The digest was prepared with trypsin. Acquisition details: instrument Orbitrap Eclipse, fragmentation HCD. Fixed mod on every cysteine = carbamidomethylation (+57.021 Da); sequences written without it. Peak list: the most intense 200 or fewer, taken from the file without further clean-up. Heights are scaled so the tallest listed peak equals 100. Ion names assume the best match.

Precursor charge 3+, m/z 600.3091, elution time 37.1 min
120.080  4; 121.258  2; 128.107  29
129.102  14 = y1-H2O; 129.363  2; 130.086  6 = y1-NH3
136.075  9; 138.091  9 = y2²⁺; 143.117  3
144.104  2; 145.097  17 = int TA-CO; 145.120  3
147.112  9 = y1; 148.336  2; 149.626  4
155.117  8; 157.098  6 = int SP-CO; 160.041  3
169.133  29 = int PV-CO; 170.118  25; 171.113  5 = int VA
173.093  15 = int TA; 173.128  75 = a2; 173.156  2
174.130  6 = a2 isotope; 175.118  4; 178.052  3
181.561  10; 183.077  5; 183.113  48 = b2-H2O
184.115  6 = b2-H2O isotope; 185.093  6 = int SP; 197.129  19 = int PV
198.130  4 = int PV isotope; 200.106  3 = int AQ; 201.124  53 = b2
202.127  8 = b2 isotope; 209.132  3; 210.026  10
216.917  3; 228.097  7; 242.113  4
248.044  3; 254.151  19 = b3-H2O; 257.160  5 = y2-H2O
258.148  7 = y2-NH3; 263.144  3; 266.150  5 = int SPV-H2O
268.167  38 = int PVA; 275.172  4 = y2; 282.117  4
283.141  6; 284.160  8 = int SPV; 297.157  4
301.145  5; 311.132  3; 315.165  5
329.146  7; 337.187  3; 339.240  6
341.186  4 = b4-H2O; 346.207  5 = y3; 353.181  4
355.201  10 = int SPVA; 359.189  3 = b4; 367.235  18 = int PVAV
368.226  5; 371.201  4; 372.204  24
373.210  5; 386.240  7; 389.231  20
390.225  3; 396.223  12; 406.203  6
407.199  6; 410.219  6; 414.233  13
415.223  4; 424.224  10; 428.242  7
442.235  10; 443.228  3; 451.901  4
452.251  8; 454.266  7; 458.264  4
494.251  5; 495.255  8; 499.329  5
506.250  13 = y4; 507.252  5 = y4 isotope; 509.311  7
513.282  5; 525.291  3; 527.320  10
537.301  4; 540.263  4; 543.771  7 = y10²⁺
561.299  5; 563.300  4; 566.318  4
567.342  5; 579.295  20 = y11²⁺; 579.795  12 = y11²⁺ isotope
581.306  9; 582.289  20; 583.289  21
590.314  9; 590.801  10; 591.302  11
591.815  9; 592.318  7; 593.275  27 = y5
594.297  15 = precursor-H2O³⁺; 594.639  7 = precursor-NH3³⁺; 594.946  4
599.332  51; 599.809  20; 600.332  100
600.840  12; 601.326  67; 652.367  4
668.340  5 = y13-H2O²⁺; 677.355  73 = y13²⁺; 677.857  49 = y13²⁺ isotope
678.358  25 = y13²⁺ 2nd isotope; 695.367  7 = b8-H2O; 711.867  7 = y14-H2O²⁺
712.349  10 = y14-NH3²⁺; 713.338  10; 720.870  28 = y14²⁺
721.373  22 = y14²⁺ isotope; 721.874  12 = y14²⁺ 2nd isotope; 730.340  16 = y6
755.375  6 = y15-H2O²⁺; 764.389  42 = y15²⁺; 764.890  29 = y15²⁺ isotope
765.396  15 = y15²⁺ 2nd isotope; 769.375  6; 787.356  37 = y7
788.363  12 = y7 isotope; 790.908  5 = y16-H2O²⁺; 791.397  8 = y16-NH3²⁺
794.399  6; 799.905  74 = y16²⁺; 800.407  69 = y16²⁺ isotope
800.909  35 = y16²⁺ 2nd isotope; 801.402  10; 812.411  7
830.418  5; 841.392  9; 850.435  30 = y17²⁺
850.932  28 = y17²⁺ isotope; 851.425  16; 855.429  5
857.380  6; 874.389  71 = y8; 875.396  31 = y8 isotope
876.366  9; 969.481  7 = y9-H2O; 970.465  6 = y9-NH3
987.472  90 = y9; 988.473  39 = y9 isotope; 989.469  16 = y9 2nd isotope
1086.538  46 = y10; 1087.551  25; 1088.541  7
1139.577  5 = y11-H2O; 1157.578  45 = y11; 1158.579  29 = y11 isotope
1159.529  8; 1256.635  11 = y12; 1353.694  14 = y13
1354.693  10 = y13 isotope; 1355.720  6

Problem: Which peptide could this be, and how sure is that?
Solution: VTASSPVAVLSGHSCAQK 0.99

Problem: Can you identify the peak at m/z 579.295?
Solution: The signal at m/z 579.295 corresponds to y11²⁺, namely the last 11 residues (AVLSGHSCAQK), charge 2+.

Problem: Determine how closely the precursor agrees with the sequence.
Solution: By calculation the m/z is 600.3087, which means an error of +0.6 ppm.